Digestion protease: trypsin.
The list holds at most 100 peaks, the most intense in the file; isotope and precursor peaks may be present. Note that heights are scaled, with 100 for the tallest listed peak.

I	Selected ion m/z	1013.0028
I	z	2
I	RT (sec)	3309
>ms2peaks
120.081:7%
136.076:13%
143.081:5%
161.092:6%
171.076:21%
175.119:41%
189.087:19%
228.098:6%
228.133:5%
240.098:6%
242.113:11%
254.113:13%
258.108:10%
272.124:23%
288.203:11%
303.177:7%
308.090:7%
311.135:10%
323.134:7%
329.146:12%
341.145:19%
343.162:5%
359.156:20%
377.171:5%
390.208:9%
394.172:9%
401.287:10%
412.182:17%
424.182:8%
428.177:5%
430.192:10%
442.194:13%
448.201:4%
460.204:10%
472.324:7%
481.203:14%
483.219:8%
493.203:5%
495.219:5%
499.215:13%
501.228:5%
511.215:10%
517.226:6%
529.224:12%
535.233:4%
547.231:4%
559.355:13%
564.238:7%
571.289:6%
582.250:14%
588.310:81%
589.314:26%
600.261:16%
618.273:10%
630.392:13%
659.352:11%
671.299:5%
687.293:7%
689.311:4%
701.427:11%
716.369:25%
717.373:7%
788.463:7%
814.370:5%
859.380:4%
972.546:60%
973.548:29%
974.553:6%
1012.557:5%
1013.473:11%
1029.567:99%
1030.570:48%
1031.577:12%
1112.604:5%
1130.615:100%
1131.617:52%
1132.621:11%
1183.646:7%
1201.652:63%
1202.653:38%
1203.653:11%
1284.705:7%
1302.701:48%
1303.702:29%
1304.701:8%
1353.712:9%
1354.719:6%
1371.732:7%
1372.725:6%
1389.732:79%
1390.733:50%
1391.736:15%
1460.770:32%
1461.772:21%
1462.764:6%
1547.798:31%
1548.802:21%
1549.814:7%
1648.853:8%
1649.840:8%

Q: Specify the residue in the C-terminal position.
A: R (arginine).

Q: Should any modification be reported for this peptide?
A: No reportable modification.

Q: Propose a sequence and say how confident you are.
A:
* TSTSTSASTATGPSSAASALLR (0.90)

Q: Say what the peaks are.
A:
- y1, 175.12
- y2, 288.20
- y3, 401.29
- y4, 472.32
- y5, 559.36
- y6, 630.39
- y7, 701.43
- y8, 788.46
- y10, 972.55
- y11, 1029.57
- y12, 1130.62
- y13, 1201.65
- y14, 1302.70
- y15, 1389.73
- y16, 1460.77
- y17, 1547.80
- y18, 1648.85
- b2, 189.09
- b4, 377.17
- y12-H2O, 1112.60
- y13-H2O, 1183.65
- y15-H2O, 1371.73
- b2-H2O, 171.08
- b3-H2O, 272.12
- b4-H2O, 359.16
- b5-H2O, 460.20
- b6-H2O, 547.23
- b7-H2O, 618.27
- a2, 161.09
- int. AA, 143.08
- int. GPS, 242.11
- int. GPSS, 329.15
- int. TGPS, 343.16
- int. PSSAAS, 501.23
- y10+i, 973.55
- y10+2i, 974.55
- y11+i, 1030.57
- y11+2i, 1031.58
- y12+i, 1131.62
- y12+2i, 1132.62
- y13+i, 1202.65
- y13+2i, 1203.65
- y14+i, 1303.70
- y14+2i, 1304.70
- y15-H2O+i, 1372.73
- y15+i, 1390.73
- y15+2i, 1391.74
- y16+i, 1461.77
- y16+2i, 1462.76
- y17+i, 1548.80
- y17+2i, 1549.81

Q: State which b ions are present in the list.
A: b2 and b4.

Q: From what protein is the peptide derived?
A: Uncharacterized protein (PTSG_04360, F2U8B7, Salpingoeca rosetta), residues 611 to 632.

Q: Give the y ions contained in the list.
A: y1, y2, y3, y4, y5, y6, y7, y8, y10, y11, y12, y13, y14, y15, y16, y17 and y18.

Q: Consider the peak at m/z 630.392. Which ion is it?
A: What appears at m/z 630.392 is y6, namely the last 6 residues (ASALLR), charge 1+.